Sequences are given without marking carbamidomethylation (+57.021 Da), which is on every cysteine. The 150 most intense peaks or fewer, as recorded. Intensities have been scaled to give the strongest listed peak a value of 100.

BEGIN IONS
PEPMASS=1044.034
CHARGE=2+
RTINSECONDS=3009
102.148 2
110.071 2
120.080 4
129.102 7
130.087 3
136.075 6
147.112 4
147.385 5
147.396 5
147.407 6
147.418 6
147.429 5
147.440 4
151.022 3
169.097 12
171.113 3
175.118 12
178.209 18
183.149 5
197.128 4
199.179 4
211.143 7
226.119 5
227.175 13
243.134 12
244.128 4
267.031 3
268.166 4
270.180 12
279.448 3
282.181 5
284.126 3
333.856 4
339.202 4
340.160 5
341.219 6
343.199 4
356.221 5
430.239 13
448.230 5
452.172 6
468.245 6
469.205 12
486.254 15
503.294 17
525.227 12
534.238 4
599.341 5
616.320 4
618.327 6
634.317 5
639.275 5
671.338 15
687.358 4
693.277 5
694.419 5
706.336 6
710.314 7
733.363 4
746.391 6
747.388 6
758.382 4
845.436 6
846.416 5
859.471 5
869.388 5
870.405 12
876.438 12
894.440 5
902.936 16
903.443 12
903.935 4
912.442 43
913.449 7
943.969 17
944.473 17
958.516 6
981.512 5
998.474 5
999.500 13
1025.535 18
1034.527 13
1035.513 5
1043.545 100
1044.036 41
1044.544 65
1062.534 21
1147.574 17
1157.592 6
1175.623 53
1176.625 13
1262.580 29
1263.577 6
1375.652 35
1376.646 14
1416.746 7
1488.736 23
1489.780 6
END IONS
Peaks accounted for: 671.338 = y(7) | 758.382 = y(8) +S | 912.442 = y(10) +PG | 1025.535 = y(11) +L | 448.230 = b(5) | 634.317 = b(6) +W | 876.438 = b(8) +IE | 1062.534 = b(10) +SV | 1175.623 = b(11) +L | 1416.746 = b(14) +PGS | 894.440 = y(10)-18 | 1157.592 = b(11)-18 | 1035.513 = precursor-17(2+) | 1044.036 = precursor(2+) | 268.166 = internal LPG | 284.126 = internal PAD | 469.205 = internal PADNA | 525.227 = internal PGSPAD | 110.071 = imm H | 913.449 = y(10) 13C | 1044.544 = precursor(2+) 13C | 1176.625 = b(11) 13C
Peptide call: GHGPVWIESVLPGSPADNAAL - 90%
Calculated monoisotopic mass: 2086.0484 Da | Bond coverage: 7 of 20 | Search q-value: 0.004 | Cleavage: one end was not made by the enzyme | Residues the ladder does not order: G1-V5, I7-E8, S9-V10, P12-G13, P15-L21

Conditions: Synthetic tryptic peptide pools, 1 h LC gradient, Orbitrap Fusion Lumos, DDA with HCD, ion trap CID, ETD fragmentation methods. Sample details: run type: standard; material: synthetic tryptic peptide pool. Fragmentation technique: HCD. Source: synthetic peptides.